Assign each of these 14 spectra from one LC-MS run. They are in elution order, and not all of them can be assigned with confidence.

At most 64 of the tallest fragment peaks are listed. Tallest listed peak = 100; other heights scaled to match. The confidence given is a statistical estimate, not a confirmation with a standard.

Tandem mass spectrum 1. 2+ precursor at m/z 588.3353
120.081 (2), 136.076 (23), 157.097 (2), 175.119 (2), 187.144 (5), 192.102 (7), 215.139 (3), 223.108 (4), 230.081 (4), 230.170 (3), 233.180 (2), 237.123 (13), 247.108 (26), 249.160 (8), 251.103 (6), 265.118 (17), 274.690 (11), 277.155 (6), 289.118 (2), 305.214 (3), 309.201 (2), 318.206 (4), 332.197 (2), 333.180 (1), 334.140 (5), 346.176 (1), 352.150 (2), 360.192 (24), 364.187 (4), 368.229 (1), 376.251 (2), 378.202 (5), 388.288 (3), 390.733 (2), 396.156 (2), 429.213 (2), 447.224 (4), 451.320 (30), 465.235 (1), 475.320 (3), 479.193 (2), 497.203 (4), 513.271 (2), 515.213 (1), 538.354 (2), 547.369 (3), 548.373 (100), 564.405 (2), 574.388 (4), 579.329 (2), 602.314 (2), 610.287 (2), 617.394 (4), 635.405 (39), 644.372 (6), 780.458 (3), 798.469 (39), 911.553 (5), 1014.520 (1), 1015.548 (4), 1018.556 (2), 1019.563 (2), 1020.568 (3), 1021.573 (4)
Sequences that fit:
1. YTIYSPK[TMTpro] | near certain
Calculated mass: 1174.6559 Da
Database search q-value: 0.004
Source protein: Leucine--tRNA ligase, cytoplasmic (Lars1, Q8BMJ2)
Fragment assignments:
ion	m/z
Imm-Y	136.076
internal TI-CO	187.144
internal TI	215.139
internal YS-CO	223.108
a(2)	237.123
b(2)-H2O	247.108
internal IY-CO	249.160
internal YS	251.103
b(2)	265.118
internal IY	277.155
tag ion	305.214
internal IYS-H2O	346.176
b(3)-H2O	360.192
internal IYS	364.187
b(3)	378.202
y(4)-H2O^2	390.733
y(1)	451.320
internal TIYS	465.235
y(2)	548.373
parent-H2O^2	579.329
b(5)-H2O	610.287
y(3)-H2O	617.394
y(3)	635.405
y(4)-H2O	780.458
y(4)	798.469
y(5)	911.553

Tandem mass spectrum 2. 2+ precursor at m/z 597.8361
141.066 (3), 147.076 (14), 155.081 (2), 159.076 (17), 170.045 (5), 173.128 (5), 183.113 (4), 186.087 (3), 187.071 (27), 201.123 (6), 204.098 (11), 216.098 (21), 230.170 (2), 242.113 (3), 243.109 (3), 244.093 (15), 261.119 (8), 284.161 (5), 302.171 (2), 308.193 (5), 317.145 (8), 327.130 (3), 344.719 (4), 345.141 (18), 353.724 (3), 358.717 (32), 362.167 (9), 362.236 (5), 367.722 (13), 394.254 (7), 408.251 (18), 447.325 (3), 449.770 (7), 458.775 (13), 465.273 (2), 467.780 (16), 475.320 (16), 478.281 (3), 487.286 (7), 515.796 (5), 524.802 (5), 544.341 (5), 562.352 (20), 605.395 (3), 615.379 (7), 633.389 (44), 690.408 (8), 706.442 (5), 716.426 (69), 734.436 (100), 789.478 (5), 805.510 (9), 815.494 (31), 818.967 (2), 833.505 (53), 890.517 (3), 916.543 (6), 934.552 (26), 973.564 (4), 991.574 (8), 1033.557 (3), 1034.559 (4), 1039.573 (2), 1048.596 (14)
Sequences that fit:
1. [TMTpro]-GLSATVTGGQ | near certain
Calculated mass: 1193.6577 Da
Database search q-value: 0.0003
Source protein: Myelin proteolipid protein (Plp1, P60202)
Fragment assignments:
ion	m/z
internal SA-H2O	141.066
y(1)	147.076
internal SA	159.076
internal LS-CO	173.128
internal LS-H2O	183.113
y(2)-H2O	186.087
y(2)-NH3	187.071
internal LS	201.123
y(2)	204.098
internal TGG	216.098
y(3)-H2O	243.109
y(3)-NH3	244.093
y(3)	261.119
internal TVT-H2O	284.161
internal TVT	302.171
y(4)-NH3	345.141
y(4)	362.167
b(1)	362.236
a(2)	447.325
b(2)	475.320
b(3)-H2O	544.341
b(3)	562.352
a(4)	605.395
b(4)-H2O	615.379
b(4)	633.389
a(5)	706.442
b(5)-H2O	716.426
b(5)	734.436
a(6)	805.510
b(6)-H2O	815.494
b(6)	833.505
b(7)-H2O	916.543
b(7)	934.552
b(8)-H2O	973.564
b(8)	991.574
b(9)	1048.596

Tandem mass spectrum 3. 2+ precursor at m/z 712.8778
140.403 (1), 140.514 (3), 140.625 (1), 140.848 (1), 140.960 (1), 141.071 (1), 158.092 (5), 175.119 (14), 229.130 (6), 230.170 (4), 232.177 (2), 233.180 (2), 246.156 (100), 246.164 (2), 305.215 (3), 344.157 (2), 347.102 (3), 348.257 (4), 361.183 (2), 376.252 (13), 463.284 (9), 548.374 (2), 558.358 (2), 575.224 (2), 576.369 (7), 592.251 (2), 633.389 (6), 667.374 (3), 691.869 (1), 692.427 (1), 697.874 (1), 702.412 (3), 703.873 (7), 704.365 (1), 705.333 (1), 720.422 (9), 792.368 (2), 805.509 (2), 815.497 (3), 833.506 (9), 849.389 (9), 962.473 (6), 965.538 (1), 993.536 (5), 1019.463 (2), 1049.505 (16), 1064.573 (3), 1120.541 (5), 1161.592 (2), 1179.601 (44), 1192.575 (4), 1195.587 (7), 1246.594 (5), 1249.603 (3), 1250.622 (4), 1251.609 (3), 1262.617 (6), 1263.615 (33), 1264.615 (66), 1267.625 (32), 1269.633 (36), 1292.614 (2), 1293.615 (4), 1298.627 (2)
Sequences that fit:
1. [TMTpro]-ASIGSLC[Carbamidomethyl]ADAR | near certain
Calculated mass: 1423.7414 Da
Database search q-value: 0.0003
Source protein: Myelin proteolipid protein (Plp1, P60202)
Fragment assignments:
ion	m/z
y(1)-NH3	158.092
y(1)	175.119
y(2)-NH3	229.130
y(2)	246.156
tag ion	305.215
y(3)-NH3	344.157
internal C[Carbamidomethyl]AD	347.102
a(1)	348.257
y(3)	361.183
b(1)	376.252
b(2)	463.284
a(3)	548.374
b(3)-H2O	558.358
y(5)-NH3	575.224
b(3)	576.369
y(5)	592.251
b(4)	633.389
a(5)	692.427
b(5)-H2O	702.412
parent-H2O^2	703.873
parent-NH3^2	704.365
y(6)	705.333
b(5)	720.422
y(7)	792.368
a(6)	805.509
b(6)-H2O	815.497
b(6)	833.506
y(8)	849.389
y(9)	962.473
a(7)	965.538
b(7)	993.536
y(10)	1049.505
b(8)	1064.573
b(9)-H2O	1161.592
b(9)	1179.601

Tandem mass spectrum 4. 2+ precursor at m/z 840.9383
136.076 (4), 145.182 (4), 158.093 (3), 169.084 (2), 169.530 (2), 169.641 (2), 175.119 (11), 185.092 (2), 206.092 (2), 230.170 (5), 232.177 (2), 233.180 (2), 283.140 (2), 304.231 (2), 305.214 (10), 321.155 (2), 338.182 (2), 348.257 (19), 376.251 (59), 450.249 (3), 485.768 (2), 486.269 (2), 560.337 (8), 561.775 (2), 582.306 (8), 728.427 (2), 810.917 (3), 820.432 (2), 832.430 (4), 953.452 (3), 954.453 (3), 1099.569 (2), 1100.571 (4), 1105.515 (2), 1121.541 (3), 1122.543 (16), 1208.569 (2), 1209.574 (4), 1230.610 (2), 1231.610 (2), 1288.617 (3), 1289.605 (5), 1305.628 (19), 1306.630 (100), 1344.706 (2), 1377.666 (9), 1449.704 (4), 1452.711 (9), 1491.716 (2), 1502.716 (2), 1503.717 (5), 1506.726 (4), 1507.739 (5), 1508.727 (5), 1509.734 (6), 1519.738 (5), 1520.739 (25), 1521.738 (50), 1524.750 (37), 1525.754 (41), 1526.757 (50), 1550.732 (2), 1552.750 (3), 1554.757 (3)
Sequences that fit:
1. [TMTpro]-APSPANGAEMLYR | near certain
Calculated mass: 1679.8626 Da
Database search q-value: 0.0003
Source protein: Receptor expression-enhancing protein 5 (Reep5, Q60870)
Fragment assignments:
ion	m/z
Imm-Y	136.076
y(1)-NH3	158.093
y(1)	175.119
internal PAN	283.140
tag ion	305.214
y(2)-NH3	321.155
y(2)	338.182
a(1)	348.257
b(1)	376.251
b(3)	560.337
y(4)	582.306
b(5)	728.427
parent-NH3^2	832.430
y(8)	953.452
b(9)	1099.569
y(10)	1121.541
y(11)	1208.569
b(10)	1230.610
y(12)	1305.628

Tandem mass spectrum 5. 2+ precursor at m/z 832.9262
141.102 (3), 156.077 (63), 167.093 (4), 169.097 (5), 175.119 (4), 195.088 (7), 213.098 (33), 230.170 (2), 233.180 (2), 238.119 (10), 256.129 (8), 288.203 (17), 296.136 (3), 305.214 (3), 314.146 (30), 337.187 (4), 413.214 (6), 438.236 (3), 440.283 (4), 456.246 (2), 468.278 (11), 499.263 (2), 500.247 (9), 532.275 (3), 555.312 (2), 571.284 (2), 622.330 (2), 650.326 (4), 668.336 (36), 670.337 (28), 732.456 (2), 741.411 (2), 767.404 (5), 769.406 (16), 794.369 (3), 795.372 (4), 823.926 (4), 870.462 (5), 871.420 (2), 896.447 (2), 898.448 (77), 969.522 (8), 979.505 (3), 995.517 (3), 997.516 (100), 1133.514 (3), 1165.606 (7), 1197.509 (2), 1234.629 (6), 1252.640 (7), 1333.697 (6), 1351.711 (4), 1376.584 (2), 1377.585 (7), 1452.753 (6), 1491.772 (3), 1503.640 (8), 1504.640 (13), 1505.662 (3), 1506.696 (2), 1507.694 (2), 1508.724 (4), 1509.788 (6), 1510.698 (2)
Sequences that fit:
1. [TMTpro]-YSDVEVPASVTGH | near certain
Calculated mass: 1663.8378 Da
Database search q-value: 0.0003
Source protein: Alpha-adducin (Add1, Q9QYC0)
Fragment assignments:
ion	m/z
internal PA-CO	141.102
y(1)	156.077
internal PA	169.097
y(2)-H2O	195.088
y(2)	213.098
internal PAS-H2O	238.119
internal PAS	256.129
y(3)-H2O	296.136
tag ion	305.214
y(3)	314.146
y(4)	413.214
a(1)	440.283
internal PASVT	456.246
b(1)	468.278
y(5)	500.247
b(2)	555.312
y(6)	571.284
y(7)-H2O	650.326
y(7)	668.336
b(3)	670.337
a(4)	741.411
y(8)	767.404
b(4)	769.406
parent-H2O^2	823.926
y(9)	896.447
b(5)	898.448
a(6)	969.522
b(6)-H2O	979.505
y(10)	995.517
b(6)	997.516
b(8)	1165.606
b(9)-H2O	1234.629
b(9)	1252.640
b(10)-H2O	1333.697
b(10)	1351.711
b(11)	1452.753
b(12)-H2O	1491.772
b(12)	1509.788

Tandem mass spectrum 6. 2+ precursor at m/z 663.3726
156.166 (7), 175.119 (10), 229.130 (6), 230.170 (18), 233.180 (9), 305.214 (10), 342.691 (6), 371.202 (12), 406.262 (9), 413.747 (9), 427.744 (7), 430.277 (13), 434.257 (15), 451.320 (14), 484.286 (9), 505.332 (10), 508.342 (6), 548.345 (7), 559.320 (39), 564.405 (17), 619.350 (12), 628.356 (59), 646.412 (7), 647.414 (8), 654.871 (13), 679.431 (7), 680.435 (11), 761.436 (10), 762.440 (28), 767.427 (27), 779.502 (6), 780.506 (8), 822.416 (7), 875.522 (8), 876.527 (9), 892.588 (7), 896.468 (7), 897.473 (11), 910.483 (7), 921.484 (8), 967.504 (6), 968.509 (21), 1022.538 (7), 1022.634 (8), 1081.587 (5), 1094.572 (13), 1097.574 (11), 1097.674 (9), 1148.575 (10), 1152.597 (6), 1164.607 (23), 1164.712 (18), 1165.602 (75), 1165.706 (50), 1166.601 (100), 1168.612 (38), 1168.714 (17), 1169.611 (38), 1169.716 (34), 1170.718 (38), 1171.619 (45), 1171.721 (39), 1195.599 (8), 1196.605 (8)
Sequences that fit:
1. [TMTpro]-TVFDEAIRA | likely
Fragment assignments:
ion	m/z
y(2)-NH3	229.130
tag ion	305.214
b(1)	406.262
y(4)	430.277
b(2)	505.332
y(5)	559.320
b(4)	767.427
b(5)	896.468
b(6)	967.504

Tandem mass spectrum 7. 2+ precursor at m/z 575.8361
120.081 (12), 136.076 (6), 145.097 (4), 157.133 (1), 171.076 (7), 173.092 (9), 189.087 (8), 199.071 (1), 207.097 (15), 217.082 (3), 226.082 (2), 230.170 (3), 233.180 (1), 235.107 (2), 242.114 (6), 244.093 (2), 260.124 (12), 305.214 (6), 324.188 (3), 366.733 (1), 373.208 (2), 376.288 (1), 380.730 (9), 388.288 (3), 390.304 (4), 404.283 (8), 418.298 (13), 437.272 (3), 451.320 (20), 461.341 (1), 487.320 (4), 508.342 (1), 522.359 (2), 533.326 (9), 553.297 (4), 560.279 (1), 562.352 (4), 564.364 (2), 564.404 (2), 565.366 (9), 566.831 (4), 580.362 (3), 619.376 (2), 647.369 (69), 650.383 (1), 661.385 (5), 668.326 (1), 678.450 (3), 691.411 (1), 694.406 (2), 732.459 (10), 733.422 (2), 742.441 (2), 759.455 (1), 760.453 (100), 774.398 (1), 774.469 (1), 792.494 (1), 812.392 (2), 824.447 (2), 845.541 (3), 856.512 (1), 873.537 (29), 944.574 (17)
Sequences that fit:
1. [TMTpro]-VENLLATS | near certain
Calculated mass: 1149.6566 Da
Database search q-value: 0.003
Source protein: Rho GTPase-activating protein 5 (Arhgap5, P97393)
Fragment assignments:
ion	m/z
internal AT-CO	145.097
internal AT	173.092
y(2)-H2O	189.087
y(2)	207.097
internal EN-H2O	226.082
internal EN	244.093
y(3)-H2O	260.124
tag ion	305.214
y(4)-H2O	373.208
a(1)	376.288
b(1)	404.283
b(2)	533.326
parent-H2O^2	566.831
a(3)	619.376
b(3)	647.369
a(4)	732.459
b(4)-H2O	742.441
b(4)	760.453
a(5)	845.541
b(5)-NH3	856.512
b(5)	873.537
b(6)	944.574

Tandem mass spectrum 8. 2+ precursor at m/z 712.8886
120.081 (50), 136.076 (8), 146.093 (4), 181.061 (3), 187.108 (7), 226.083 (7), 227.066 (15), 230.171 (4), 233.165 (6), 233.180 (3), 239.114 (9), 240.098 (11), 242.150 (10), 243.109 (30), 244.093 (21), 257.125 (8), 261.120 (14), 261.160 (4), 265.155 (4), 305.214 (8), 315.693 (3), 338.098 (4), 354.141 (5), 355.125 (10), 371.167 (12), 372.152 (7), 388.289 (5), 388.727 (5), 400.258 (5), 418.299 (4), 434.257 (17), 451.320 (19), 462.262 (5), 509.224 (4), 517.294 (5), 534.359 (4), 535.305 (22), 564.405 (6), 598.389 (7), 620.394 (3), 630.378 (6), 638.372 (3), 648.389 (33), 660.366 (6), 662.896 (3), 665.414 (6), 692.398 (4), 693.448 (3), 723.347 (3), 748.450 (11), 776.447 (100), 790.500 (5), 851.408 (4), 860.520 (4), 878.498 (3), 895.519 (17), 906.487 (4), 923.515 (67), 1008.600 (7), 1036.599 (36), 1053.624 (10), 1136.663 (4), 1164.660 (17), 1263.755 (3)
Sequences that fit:
1. [TMTpro]-ETLQFLQQN | near certain
Calculated mass: 1423.7632 Da
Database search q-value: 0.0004
Source protein: Gamma-tubulin complex component 2 (Tubgcp2, Q921G8)
Fragment assignments:
ion	m/z
Imm-F	120.081
internal FL-CO	233.165
internal LQ	242.150
y(2)-H2O	243.109
y(2)-NH3	244.093
internal QQ	257.125
y(2)	261.120
internal FL	261.160
tag ion	305.214
y(3)-H2O	371.167
y(3)-NH3	372.152
b(1)	434.257
b(2)-H2O	517.294
b(2)	535.305
a(3)	620.394
b(3)-H2O	630.378
b(3)	648.389
a(4)	748.450
b(4)	776.447
a(5)	895.519
b(5)-NH3	906.487
b(5)	923.515
a(6)	1008.600
b(6)	1036.599
a(7)	1136.663
b(7)	1164.660

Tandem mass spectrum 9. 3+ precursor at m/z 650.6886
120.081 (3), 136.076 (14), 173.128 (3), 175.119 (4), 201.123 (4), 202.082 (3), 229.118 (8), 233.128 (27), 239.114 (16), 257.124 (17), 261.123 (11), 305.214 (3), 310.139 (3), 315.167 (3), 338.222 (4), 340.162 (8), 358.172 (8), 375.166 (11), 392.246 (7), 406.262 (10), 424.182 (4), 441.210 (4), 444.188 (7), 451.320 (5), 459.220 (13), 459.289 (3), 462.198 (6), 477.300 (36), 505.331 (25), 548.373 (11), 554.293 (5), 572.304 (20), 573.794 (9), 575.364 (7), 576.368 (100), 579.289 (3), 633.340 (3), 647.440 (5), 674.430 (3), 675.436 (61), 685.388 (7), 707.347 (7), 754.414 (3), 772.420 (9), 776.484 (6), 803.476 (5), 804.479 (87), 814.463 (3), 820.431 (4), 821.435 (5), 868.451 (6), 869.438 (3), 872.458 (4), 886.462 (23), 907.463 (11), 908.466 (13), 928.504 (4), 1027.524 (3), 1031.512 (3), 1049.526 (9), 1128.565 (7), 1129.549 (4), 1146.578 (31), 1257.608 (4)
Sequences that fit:
1. [TMTpro]-SIPPDNLSIQEFQR isolated at M+2 | very likely
Calculated mass: 1947.0386 Da
Source protein: Protein MON2 homolog (Mon2, Q80TL7)
Fragment assignments:
ion	m/z
Imm-F	120.081
y(1)	175.119
tag ion	305.214
b(1)	392.246
b(2)	505.331
y(4)	579.289
y(5)	707.347
b(5)	814.463
y(6)	820.431
y(6) iso1	821.435
y(7)	907.463
y(7) iso1	908.466
b(6)	928.504

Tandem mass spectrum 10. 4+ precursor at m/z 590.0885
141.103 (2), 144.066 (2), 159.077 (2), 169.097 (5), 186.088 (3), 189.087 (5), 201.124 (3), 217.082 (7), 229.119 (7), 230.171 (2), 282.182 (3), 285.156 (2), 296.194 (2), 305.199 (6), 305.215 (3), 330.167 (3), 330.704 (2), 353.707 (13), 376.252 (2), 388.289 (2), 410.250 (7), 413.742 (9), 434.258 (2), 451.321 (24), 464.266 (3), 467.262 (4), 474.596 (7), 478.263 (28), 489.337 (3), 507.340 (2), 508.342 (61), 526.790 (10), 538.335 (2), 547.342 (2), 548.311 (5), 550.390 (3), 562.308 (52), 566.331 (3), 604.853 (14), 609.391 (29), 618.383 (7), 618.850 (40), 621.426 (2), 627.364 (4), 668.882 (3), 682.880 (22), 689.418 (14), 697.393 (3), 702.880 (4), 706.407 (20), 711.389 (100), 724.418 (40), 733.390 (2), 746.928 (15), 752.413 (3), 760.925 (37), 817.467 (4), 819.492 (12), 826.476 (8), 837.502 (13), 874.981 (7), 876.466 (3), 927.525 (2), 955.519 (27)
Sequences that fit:
1. [TMTpro]-ELAAHEPAIQGVLDTGK[TMTpro] | near certain
Calculated mass: 2356.3248 Da
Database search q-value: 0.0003
Source protein: Spectrin alpha chain, non-erythrocytic 1 (Sptan1, P16546)
Fragment assignments:
ion	m/z
internal PA-CO	141.103
internal TG	159.077
internal PA	169.097
internal QG	186.088
internal DT-CO	189.087
internal LD-CO	201.124
internal DT	217.082
internal LD	229.119
internal PAI	282.182
internal QGV	285.156
y(3)-H2O^2	296.194
y(3)^2	305.199
tag ion	305.215
internal LDT	330.167
y(4)-H2O^2	353.707
y(5)-H2O^2	410.250
b(5)^2	413.742
b(1)	434.258
y(1)	451.321
internal PAIQG	467.262
b(6)^2	478.263
y(2)	508.342
b(7)^2	526.790
b(2)	547.342
b(8)^2	562.308
internal PAIQGV	566.331
y(3)	609.391
b(3)	618.383
b(9)^2	618.850
b(10)^2	682.880
b(4)	689.418
b(11)-NH3^2	702.880
y(4)-H2O	706.407
b(11)^2	711.389
y(4)	724.418
b(12)-NH3^2	752.413
b(12)^2	760.925
b(13)^2	817.467
y(5)-H2O	819.492
b(5)	826.476
y(5)	837.502
b(14)^2	874.981
a(6)	927.525
b(6)	955.519

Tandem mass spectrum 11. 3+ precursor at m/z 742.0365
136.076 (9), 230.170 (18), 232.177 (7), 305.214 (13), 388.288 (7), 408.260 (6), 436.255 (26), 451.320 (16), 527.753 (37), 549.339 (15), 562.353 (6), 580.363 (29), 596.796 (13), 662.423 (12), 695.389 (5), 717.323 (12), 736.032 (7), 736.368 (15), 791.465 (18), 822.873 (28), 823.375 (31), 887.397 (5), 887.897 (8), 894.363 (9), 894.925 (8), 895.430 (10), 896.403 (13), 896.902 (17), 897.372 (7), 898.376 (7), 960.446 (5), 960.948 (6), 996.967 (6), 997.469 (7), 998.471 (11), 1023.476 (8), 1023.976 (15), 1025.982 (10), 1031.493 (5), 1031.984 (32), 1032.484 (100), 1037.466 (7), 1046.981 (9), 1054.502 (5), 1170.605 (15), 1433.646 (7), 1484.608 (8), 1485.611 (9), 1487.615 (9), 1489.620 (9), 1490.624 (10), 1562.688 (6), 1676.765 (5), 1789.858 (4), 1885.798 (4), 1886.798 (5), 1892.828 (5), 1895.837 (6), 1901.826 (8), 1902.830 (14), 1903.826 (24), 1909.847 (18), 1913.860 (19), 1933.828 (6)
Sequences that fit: none found

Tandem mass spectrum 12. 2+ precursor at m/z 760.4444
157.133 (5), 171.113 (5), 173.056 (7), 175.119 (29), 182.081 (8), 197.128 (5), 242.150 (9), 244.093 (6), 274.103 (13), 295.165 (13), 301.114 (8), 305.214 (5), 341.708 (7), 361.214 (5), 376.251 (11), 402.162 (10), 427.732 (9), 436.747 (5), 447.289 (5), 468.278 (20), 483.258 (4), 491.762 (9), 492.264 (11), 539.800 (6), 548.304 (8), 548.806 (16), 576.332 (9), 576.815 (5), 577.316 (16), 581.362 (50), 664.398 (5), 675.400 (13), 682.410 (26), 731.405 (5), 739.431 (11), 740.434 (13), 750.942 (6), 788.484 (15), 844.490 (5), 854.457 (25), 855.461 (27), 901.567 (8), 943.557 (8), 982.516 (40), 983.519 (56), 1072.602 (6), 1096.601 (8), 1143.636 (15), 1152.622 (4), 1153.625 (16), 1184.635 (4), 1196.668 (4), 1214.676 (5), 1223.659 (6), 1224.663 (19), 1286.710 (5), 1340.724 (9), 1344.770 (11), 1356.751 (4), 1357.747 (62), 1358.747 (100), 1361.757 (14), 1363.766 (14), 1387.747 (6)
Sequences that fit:
1. [TMTpro]-AAEVLISQLDR isolated at M+1 | near certain
Calculated mass: 1517.8738 Da
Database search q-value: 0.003
Source protein: Cytoplasmic dynein 2 heavy chain 1 (Dync2h1, Q45VK7)
Fragment assignments:
ion	m/z
y(1)	175.119
tag ion	305.214
b(1)	376.251
b(2)	447.289
b(3)	576.332
b(4)	675.400
y(6)	731.405
parent-H2O^2	750.942
b(5)	788.484
y(7)	844.490
b(6)	901.567
y(8)	943.557
y(9)	1072.602
y(10)	1143.636
b(10)	1344.770

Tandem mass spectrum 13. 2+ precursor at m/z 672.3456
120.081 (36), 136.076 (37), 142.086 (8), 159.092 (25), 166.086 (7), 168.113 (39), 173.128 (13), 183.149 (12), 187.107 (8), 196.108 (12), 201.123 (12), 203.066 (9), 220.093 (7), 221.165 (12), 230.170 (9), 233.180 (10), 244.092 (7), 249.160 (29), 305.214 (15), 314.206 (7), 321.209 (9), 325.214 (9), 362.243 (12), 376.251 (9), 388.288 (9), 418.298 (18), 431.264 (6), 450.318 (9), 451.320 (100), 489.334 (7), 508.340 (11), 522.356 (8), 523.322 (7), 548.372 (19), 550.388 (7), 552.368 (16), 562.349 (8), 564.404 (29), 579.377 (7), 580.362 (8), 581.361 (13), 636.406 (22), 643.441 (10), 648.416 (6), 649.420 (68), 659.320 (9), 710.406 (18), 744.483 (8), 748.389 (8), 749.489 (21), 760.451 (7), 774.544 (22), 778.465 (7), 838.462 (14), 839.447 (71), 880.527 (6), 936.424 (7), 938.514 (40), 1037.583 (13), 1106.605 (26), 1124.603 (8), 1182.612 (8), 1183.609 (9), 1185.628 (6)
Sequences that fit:
1. [TMTpro]-IAFIMDESN | likely
Fragment assignments:
ion	m/z
Imm-F	120.081
y(2)-NH3	203.066
y(2)	220.093
tag ion	305.214
b(1)	418.298
b(2)	489.334
b(3)	636.406
b(4)	749.489
b(5)	880.527
b(7)	1124.603

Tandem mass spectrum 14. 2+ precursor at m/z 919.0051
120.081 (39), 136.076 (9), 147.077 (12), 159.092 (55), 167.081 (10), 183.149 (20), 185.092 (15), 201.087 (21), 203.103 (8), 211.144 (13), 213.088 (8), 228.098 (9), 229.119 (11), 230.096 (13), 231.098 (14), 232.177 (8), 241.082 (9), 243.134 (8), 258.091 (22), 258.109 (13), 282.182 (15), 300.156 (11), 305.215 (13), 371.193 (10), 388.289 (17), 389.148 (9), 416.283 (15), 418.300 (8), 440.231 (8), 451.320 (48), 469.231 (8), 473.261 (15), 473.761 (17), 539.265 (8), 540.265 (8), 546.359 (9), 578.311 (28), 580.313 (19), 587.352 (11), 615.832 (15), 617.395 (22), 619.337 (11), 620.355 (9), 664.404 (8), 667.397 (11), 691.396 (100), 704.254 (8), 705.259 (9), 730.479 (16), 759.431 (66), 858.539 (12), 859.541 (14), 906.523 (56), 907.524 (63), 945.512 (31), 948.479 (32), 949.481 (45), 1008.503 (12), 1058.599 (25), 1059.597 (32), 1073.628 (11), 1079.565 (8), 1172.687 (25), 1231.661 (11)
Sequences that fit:
1. [TMTpro]-LQALQSQVEFLEQ | very likely
Calculated mass: 1835.9954 Da
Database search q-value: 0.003
Source protein: Unconventional myosin-XVIIIa (Myo18a, Q9JMH9)
Fragment assignments:
ion	m/z
Imm-F	120.081
y(1)	147.077
y(2)-H2O	258.109
tag ion	305.215
y(3)-H2O	371.193
b(1)	418.300
b(2)	546.359
b(3)	617.395
b(4)	730.479
b(5)	858.539
b(7)	1073.628
b(8)	1172.687

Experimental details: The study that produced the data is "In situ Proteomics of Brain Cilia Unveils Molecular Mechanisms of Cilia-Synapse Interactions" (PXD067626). Taxon: Mus musculus. Experimental condition: extract: streptavidin-enriched biotinylated proteins; fraction: fraction 5. The sample was digested using trypsin. The experiment used HCD for fragmentation.